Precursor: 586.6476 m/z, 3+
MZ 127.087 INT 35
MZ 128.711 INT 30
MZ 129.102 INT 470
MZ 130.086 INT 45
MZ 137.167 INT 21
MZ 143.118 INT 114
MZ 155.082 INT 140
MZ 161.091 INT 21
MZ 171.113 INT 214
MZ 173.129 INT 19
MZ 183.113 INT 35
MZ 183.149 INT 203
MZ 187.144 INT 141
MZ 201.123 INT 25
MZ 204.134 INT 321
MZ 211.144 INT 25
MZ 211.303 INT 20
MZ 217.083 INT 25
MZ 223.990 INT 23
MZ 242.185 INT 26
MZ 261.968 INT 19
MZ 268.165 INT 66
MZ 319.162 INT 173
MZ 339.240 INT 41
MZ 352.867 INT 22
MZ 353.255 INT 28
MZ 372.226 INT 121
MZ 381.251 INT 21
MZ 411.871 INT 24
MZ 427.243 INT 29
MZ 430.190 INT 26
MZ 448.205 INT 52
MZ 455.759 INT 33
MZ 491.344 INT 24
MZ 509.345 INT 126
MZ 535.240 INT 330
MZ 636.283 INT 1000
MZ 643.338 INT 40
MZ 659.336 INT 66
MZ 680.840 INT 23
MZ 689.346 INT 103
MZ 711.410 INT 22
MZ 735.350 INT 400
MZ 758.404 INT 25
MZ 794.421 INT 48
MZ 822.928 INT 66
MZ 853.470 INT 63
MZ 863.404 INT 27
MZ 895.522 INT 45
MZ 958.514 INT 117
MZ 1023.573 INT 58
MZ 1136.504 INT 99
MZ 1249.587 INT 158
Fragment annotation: {"204.134": "y2+ +GK", "319.162": "y3+ +D", "448.205": "y4+ +E", "535.240": "y5+ +S", "636.283": "y6+ +T", "735.350": "y7+ +V", "863.404": "y8+ +Q", "1136.504": "y11+ +GSE", "1249.587": "y12+ +L", "689.346": "y13++ +K", "794.421": "y15++ +PI", "822.928": "y16++ +G", "171.113": "b2+ +IG", "268.165": "b3+ +P", "381.251": "b4+ +I", "509.345": "b5+ +K", "895.522": "b9+", "1023.573": "b10+ +Q", "129.102": "y1-H2O+", "130.086": "y1-NH3+", "430.190": "y4-H2O+", "680.840": "y13-NH3++", "143.118": "a2+", "353.255": "a4+", "127.087": "int(GP-CO)", "155.082": "int(GP)", "173.129": "int(VT-CO)", "183.113": "int(VT-H2O)", "183.149": "int(PI-CO)", "201.123": "int(VT)", "211.144": "int(PI)", "217.083": "int(SE)", "242.185": "int(IK)", "339.240": "int(PIK)"}
Candidates: {"IGPIKLGSEQVTSEDGK": "very strong"}
Modifications: none
Formula: C75H128N20O28
Calculated mass: 1756.9207 Da
Error: +0.2 ppm
Share of listed intensity explained: 84%
Cleavages seen: 13 of 16
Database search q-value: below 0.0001
Protein's organism: Nitrososphaera viennensis
Order taken from the database: G7-E9, G16-K17

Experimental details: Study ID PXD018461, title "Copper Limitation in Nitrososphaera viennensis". Species of origin: Nitrososphaera viennensis EN76. The proteins were cleaved with trypsin. Acquired on Q Exactive Plus. Processing: isotope clusters collapsed and converted to charge 1; other peaks left as measured.